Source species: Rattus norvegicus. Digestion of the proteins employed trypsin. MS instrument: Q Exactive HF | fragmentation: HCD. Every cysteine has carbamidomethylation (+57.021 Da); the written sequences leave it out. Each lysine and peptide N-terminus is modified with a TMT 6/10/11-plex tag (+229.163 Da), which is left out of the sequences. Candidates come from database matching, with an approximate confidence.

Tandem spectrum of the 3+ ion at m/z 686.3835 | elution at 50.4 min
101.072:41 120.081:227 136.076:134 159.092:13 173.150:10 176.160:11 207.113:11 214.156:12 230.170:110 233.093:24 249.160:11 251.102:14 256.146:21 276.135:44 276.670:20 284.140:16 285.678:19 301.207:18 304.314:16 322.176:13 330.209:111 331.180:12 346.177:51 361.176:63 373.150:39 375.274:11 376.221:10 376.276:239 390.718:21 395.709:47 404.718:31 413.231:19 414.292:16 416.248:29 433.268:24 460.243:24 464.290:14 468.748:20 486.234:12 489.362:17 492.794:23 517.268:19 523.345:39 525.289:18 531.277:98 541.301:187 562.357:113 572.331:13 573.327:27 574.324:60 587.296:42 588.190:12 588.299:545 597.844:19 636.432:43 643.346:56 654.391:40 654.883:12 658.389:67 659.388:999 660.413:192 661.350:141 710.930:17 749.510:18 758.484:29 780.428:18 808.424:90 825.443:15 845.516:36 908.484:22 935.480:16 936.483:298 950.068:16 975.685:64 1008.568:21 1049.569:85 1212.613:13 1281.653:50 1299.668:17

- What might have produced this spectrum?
  ALCSFQIYSVPWK
Confidence in the match: 99%

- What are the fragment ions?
  101.072 (Imm-Q), 120.081 (Imm-F), 136.076 (Imm-Y), 159.092 (Imm-W), 230.170 (whole tag), 301.207 (b1), 330.209 (y3++), 376.276 (y1), 414.292 (b2), 562.357 (y2), 574.324 (b3), 643.346 (b4-H2O), 661.350 (b4), 758.484 (y4), 780.428 (a5), 808.424 (b5), 845.516 (y5), 908.484 (a6), 936.483 (b6), 1008.568 (y6), 1049.569 (b7), 1281.653 (b9-H2O), 1299.668 (b9)